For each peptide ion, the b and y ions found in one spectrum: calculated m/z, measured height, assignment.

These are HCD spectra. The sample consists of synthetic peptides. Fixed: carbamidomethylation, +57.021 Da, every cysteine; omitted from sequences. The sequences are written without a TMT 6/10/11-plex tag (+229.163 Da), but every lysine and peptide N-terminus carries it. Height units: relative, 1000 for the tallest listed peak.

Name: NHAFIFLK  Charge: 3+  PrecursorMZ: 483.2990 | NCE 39
<peaks>
241.140:1000 b2²⁺
276.658:980 b3²⁺
344.213:260 b1
350.192:310 b4²⁺
376.276:630 y1
406.734:30 b5²⁺
480.269:30 b6²⁺
481.272:670 b2
489.360:530 y2
552.309:470 b3
636.428:490 y3
699.378:180 b4
749.512:100 y4
812.462:30 b5
896.581:30 y5
</peaks>

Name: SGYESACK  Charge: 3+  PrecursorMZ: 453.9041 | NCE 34
<peaks>
268.657:240 y2²⁺
304.175:60 y3²⁺
347.691:20 y4²⁺
376.276:530 y1
536.306:1000 y2
537.287:540 b3
607.344:580 y3
666.330:150 b4
694.376:330 y4
753.362:40 b5
823.418:20 y5
824.399:30 b6
</peaks>

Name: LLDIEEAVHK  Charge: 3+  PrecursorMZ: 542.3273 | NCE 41
<peaks>
257.171:670 y2²⁺
306.705:50 y3²⁺
342.224:20 y4²⁺
343.254:170 b1
376.276:790 y1
406.745:10 y5²⁺
456.338:140 b2
513.335:760 y2
571.365:1000 b3
612.403:130 y3
683.440:90 y4
684.449:420 b4
812.483:40 y5
813.492:450 b5
941.525:20 y6
942.535:330 b6
1013.572:150 b7
1112.640:20 b8
</peaks>

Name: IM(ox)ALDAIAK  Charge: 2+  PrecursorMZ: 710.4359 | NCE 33
<peaks>
343.254:1000 b1
376.276:610 y1
447.313:660 y2
490.290:180 b2
560.397:210 y3
561.327:140 b3
631.434:850 y4
674.411:130 b4
746.461:240 y5
789.438:260 b5
859.545:110 y6
860.475:80 b6
930.582:120 y7
973.559:90 b7
1044.596:60 b8
1077.618:90 y8
</peaks>

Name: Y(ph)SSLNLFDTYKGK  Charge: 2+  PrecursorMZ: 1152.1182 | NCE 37
<peaks>
376.276:590 y1
433.297:530 y2
473.200:570 b1
560.232:220 b2
647.264:240 b3
760.348:290 b4
790.555:470 y3
874.391:760 b5
953.618:390 y4
987.475:310 b6
1054.666:1000 y5
1169.693:300 y6
1249.570:400 b8
1316.761:320 y7
1429.846:150 y8
</peaks>

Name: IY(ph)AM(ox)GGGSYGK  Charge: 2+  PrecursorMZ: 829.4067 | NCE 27
<peaks>
343.254:1000 b1
376.276:420 y1
433.297:710 y2
586.284:370 b2
596.361:330 y3
657.321:270 b3
683.393:180 y4
740.414:190 y5
804.356:340 b4
854.457:530 y7
861.378:100 b5
918.399:130 b6
975.421:120 b7
1001.492:130 y8
1072.529:170 y9
1225.516:70 b9
1282.538:80 b10
1315.559:320 y10
</peaks>

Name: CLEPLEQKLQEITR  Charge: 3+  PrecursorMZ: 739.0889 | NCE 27
<peaks>
175.119:438 y1
276.167:83 y2
389.251:333 y3
390.201:250 b1
503.285:62 b2
558.851:62 y7²⁺
622.880:958 y8²⁺
632.328:604 b3
687.401:104 y9²⁺
728.915:333 b8²⁺
785.457:208 b9²⁺
792.470:1000 y11²⁺
849.487:146 b10²⁺
856.991:62 y12²⁺
913.533:208 y13²⁺
914.008:479 b11²⁺
970.550:167 b12²⁺
971.507:146 b6
1021.074:188 b13²⁺
</peaks>

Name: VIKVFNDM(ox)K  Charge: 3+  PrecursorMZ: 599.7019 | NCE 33
<peaks>
329.239:200 b1
376.276:200 y1
400.294:200 b3²⁺
449.828:400 b4²⁺
523.362:200 b5²⁺
580.384:200 b6²⁺
637.897:1000 b7²⁺
</peaks>

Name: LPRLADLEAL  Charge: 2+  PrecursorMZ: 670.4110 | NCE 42
<peaks>
132.102:160 y1
203.139:100 y2
343.254:240 b1
390.768:40 b5²⁺
448.282:1000 b6²⁺
504.824:70 b7²⁺
569.345:310 b8²⁺
596.408:10 b3
604.864:50 b9²⁺
895.556:100 b6
997.568:90 y9
1008.640:20 b7
1137.683:30 b8
</peaks>

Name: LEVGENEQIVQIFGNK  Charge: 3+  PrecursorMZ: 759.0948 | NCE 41
<peaks>
343.254:460 b1
376.276:830 y1
472.297:520 b2
490.319:230 y2
547.340:930 y3
571.365:620 b3
628.387:930 b4
694.409:1000 y4
757.429:820 b5
807.493:310 y5
871.472:590 b6
935.551:170 y6
1000.515:490 b7
1034.620:130 y7
1128.573:870 b8
1241.657:140 b9
1340.726:40 b10
</peaks>

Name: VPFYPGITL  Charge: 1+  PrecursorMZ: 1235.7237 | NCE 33
<peaks>
233.150:30 y2
329.239:1000 b1
346.234:10 y3
426.291:80 b2
500.308:580 y5
573.360:430 b3
663.371:140 y6
736.423:580 b4
833.476:10 b5
890.497:90 b6
907.492:110 y8
1003.581:90 b7
1104.629:40 b8
</peaks>

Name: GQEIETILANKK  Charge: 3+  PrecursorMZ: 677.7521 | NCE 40
<peaks>
287.192:260 b1
367.270:90 y2²⁺
376.276:860 y1
415.250:330 b2
424.292:150 y3²⁺
459.810:160 y4²⁺
544.293:1000 b3
572.895:100 y6²⁺
623.418:160 y7²⁺
657.377:540 b4
687.940:90 y8²⁺
733.534:140 y2
744.482:150 y9²⁺
786.419:710 b5
847.577:340 y3
887.467:750 b6
918.614:550 y4
1000.551:410 b7
1031.698:490 y5
1113.635:240 b8
1184.672:150 b9
1245.829:150 y7
1374.872:120 y8
</peaks>

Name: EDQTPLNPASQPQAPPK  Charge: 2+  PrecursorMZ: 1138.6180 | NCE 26
<peaks>
359.213:30 b1
376.276:110 y1
473.328:50 y2
474.240:160 b2
570.381:1000 y3
602.298:50 b3
641.418:130 y4
703.346:230 b4
769.477:10 y5
787.449:20 y13²⁺
866.530:390 y6
913.483:70 b6
994.588:30 y7
1027.526:240 b7
1081.620:50 y8
1124.578:10 b8
1195.616:40 b9
1249.710:130 y10
1282.648:30 b10
1363.753:20 y11
1410.706:120 b11
1573.890:40 y13
1635.818:20 b13
1706.855:90 b14
</peaks>

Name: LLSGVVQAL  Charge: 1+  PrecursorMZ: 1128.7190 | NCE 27
<peaks>
331.198:30 y3
343.254:190 b1
430.266:10 y4
456.338:320 b2
543.370:250 b3
600.392:200 b4
673.388:20 y7
699.460:940 b5
786.472:60 y8
798.529:1000 b6
926.587:830 b7
997.624:720 b8
</peaks>